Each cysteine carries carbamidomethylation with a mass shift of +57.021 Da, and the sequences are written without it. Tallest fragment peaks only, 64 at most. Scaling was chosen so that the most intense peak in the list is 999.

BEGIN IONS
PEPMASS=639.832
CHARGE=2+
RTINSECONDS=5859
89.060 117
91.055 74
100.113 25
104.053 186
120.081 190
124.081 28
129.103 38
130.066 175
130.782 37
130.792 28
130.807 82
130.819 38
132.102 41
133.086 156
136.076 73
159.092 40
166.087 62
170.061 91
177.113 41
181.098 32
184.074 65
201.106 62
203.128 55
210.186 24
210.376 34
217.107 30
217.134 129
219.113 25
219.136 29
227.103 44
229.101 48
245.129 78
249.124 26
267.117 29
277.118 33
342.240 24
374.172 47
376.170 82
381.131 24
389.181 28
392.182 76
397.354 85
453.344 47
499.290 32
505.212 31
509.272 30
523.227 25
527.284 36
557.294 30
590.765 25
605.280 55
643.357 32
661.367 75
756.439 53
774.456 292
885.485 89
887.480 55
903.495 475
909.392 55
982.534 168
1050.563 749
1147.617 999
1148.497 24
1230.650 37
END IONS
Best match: MPFEIRLPEF (confidence 99%)
Mods: none | Monoisotopic mass: 1277.6478 Da | Explained intensity: 65% | Bond coverage: 7 of 9 | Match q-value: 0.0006 | Source protein: TATA box-binding protein-like 1 (TBPL1, P62380) | Organism: Homo sapiens | Measured neutral mass: 1277.649 Da
Assigned peaks:
1147.617	y9+
1050.563	y8+
903.495	y7+
774.456	y6+
120.081	F immonium
104.053	M immonium
217.134	int PF-CO
885.485	y7-H2O+
376.170	b3+
245.129	int PF
392.182	y3+
661.367	y5+
166.087	y1+
201.106	a2+
887.480	b7+
756.439	y6-H2O+
229.101	b2+
374.172	y3-H2O+
227.103	int PE
277.118	y2-H2O+
643.357	y5-H2O+
505.212	b4+
557.294	b9++

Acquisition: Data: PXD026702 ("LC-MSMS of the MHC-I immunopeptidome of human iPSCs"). Sample organism: Homo sapiens. The study profiles MHC class I-presented peptides of human induced pluripotent stem cells to find pluripotency-associated peptides that could serve as shared tumor-specific antigens. Three iPSC lines were analysed either untreated or after interferon gamma treatment to raise MHC-I levels, each in two technical injections. Cell pellets lysed in detergent buffer, MHC-I complexes immunoprecipitated with W6/32 beads, acid-eluted, peptides desalted on C18 stage tips; nanoLC C18 (56 or 106 min gradient) on Q Exactive HF, positive mode, top-20 DDA. No protease was used to prepare these peptides. The measurements were made on Q Exactive HF.